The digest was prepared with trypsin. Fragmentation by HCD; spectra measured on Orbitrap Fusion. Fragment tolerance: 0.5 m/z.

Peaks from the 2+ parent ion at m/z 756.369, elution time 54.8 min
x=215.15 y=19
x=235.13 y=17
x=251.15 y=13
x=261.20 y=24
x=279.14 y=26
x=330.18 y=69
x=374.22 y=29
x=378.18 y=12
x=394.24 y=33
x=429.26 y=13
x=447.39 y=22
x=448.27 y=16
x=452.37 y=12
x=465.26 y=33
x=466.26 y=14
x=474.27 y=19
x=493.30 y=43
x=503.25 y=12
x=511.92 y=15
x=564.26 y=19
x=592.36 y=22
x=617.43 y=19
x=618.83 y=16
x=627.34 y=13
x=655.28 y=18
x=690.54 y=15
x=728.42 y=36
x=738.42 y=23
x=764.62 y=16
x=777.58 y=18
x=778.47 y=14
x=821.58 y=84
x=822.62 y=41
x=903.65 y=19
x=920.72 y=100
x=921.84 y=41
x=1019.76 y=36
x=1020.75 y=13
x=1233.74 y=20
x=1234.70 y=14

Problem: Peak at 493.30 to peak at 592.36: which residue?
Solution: For a gap of 99.06, the match is valine (V), with residue mass 99.07.

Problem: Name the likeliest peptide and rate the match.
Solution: VDDYVVGFNELGGK
Confidence in the match: 99%

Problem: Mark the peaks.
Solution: 215.15: b(2), 261.20: y(3), 330.18: b(3), 374.22: y(4), 465.26: a(4), 493.30: b(4), 503.25: y(5), 564.26: a(5), 592.36: b(5), 617.43: y(6), 764.62: y(7), 821.58: y(8), 822.62: y(8) iso1, 920.72: y(9), 921.84: y(9) iso1, 1019.76: y(10), 1020.75: y(10) iso1, 1233.74: b(11)-H2O

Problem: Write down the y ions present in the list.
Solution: y3, y4, y5, y6, y7, y8, y9 and y10.

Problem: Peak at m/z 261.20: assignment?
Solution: Peak at m/z 261.20, assigned y(3): the last 3 residues (GGK), charge 1+.